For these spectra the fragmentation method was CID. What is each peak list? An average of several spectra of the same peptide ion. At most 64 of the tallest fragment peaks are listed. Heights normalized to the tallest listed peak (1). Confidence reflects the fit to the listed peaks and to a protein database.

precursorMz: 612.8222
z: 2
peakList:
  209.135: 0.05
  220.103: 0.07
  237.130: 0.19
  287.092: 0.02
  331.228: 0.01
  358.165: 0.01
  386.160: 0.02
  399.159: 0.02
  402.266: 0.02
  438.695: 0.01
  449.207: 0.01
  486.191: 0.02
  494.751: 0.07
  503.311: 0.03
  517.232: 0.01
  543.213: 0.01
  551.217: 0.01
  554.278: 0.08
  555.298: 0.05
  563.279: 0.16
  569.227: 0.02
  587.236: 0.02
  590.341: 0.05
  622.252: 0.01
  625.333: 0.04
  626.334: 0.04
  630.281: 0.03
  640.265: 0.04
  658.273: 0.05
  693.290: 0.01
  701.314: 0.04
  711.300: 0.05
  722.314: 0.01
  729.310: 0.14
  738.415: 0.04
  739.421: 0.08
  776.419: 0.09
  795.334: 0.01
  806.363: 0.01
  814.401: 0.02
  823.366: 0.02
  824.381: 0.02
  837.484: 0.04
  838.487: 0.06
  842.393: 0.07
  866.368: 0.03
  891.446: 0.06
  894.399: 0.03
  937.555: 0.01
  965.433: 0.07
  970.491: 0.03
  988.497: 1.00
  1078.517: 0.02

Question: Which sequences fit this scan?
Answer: VHPDWSTAAIK
P(correct): 99%

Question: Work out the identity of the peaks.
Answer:
* 988.50 = y9+
* 237.13 = b2+
* 563.28 = y10++
* 776.42 = y7+
* 554.28 = y10-H2O++
* 965.43 = b9+
* 494.75 = y9++
* 891.45 = y8+
* 658.27 = PDWSTA internal
* 590.34 = y6+
* 209.14 = a2+
* 894.40 = b8+
* 503.31 = y5+
* 970.49 = y9-H2O+
* 399.16 = PDW internal
* 587.24 = PDWST internal
* 402.27 = y4+
* 486.19 = PDWS internal
* 1078.52 = b10+
* 823.37 = b7+
* 722.31 = b6+
* 438.70 = b8-H2O++
* 331.23 = y3+
* 449.21 = b4+

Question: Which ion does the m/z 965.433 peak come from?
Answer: That peak, m/z 965.433, is b9+: the first 9 residues (VHPDWSTAA), charge 1+.